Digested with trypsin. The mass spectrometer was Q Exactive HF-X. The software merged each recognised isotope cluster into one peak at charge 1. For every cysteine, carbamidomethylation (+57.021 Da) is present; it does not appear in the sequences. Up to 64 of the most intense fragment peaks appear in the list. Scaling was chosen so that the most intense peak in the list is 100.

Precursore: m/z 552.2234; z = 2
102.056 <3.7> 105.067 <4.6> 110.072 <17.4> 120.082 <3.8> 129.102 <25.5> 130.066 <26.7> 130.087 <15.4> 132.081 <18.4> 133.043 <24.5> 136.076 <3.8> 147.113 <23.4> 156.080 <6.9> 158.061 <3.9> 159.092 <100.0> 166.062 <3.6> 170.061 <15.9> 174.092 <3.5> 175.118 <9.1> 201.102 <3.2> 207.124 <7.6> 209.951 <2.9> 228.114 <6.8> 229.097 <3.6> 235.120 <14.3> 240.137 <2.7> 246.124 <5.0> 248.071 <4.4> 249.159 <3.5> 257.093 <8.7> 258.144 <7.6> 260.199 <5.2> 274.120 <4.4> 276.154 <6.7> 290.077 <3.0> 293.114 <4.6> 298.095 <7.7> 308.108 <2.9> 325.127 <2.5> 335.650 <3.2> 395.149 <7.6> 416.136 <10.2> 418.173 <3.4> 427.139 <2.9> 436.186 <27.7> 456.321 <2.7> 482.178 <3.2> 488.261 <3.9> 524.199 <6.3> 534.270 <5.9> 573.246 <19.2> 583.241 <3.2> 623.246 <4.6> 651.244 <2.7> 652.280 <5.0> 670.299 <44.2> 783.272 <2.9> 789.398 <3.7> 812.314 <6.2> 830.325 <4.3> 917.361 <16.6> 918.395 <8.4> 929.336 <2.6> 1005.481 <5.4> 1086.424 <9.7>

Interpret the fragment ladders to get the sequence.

Given a precursor m/z of 552.2234 and a charge of 2+, the neutral mass equals 1102.432 Da.

y-ion ladder, read starting at the C-terminus, from H2O plus a proton (19.018):
y1 147.113: +128.095 = K
y2 276.154: +129.041 = E
y3 436.186: +160.032 = C(+57.02)
y4 573.246: +137.060 = H
y5 670.299: +97.053 = P
y6 830.325: +160.026 = C(+57.02)
y7 917.361: +87.036 = S
Interval from the last y ion to the full peptide (MH+): 186.08 = W

The matching sequence is WSCPHCEK, which has a calculated mass of 1102.432 Da.

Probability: 0.99
Explained peaks: 147.11 y1+, 276.15 y2+, 436.19 y3+, 573.25 y4+, 670.30 y5+, 335.65 y5++, 830.33 y6+, 917.36 y7+, 274.12 b2+, 129.10 y1-H2O+, 130.09 y1-NH3+, 258.14 y2-H2O+, 418.17 y3-H2O+, 652.28 y5-H2O+, 812.31 y6-H2O+, 416.14 b3-H2O+, 246.12 a2+, 207.12 int PH-CO, 235.12 int PH, 248.07 int SC, 298.10 int HC, 395.15 int CPH, 427.14 int HCE, 102.06 E immonium, 110.07 H immonium, 133.04 C(cam) immonium, 159.09 W immonium